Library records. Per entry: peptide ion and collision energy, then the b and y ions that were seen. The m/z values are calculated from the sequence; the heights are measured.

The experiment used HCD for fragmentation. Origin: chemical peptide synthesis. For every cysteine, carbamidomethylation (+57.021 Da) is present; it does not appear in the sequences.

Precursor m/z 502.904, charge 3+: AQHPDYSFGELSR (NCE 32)
175.119[12] (y1)
200.103[2] (b2)
262.151[14] (y2)
337.162[24] (b3)
354.687[3] (y6^2)
375.235[35] (y3)
400.172[2] (b7^2)
504.278[18] (y4)
549.242[8] (b5)
561.299[100] (y5)
708.367[26] (y6)
712.305[12] (b6)
795.400[6] (y7)
799.337[18] (b7)
1003.427[3] (b9)

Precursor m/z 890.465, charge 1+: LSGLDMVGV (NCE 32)
175.108[10] (y2)
201.123[51] (b2)
258.145[73] (b3)
274.176[21] (y3)
371.229[37] (b4)
405.217[16] (y4)
617.296[100] (b6)
716.365[47] (b7)
773.386[7] (b8)
777.381[14] (y8)

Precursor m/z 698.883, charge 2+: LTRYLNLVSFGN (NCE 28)
133.061[29] (y1)
190.082[59] (y2)
215.139[2] (b2)
337.151[34] (y3)
371.240[3] (b3)
381.219[4] (b6^2)
424.183[43] (y4)
437.761[10] (b7^2)
487.295[6] (b8^2)
523.251[10] (y5)
530.811[9] (b9^2)
534.303[3] (b4)
604.345[1] (b10^2)
632.856[5] (b11^2)
636.335[3] (y6)
647.388[11] (b5)
750.378[2] (y7)
761.430[15] (b6)
874.515[34] (b7)
973.583[100] (b8)
1060.615[46] (b9)
1182.627[2] (y10)
1207.683[23] (b10)
1264.705[14] (b11)

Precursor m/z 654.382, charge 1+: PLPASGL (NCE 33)
132.102[4] (y1)
189.123[3] (y2)
211.144[12] (b2)
276.155[17] (y3)
308.197[4] (b3)
347.193[6] (y4)
379.234[5] (b4)
444.245[100] (y5)
466.266[3] (b5)
523.287[2] (b6)
557.329[8] (y6)

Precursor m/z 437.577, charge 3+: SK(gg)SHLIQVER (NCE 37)
175.119[53] (y1)
277.638[3] (b4^2)
304.162[20] (y2)
322.690[1] (y5^2)
330.177[2] (b2)
403.230[49] (y3)
417.209[2] (b3)
447.761[19] (y7^2)
491.277[14] (y8^2)
531.289[100] (y4)
554.268[15] (b4)
612.346[5] (y9^2)
644.373[83] (y5)
667.352[5] (b5)
757.457[52] (y6)
780.436[1] (b6)
894.516[9] (y7)
981.548[13] (y8)

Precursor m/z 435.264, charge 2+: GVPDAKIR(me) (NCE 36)
157.097[9] (b2)
189.135[26] (y1)
251.179[11] (y4^2)
302.219[15] (y2)
308.692[12] (y5^2)
357.219[62] (y6^2)
430.314[18] (y3)
501.351[89] (y4)
568.309[2] (b6)
616.378[100] (y5)
713.430[52] (y6)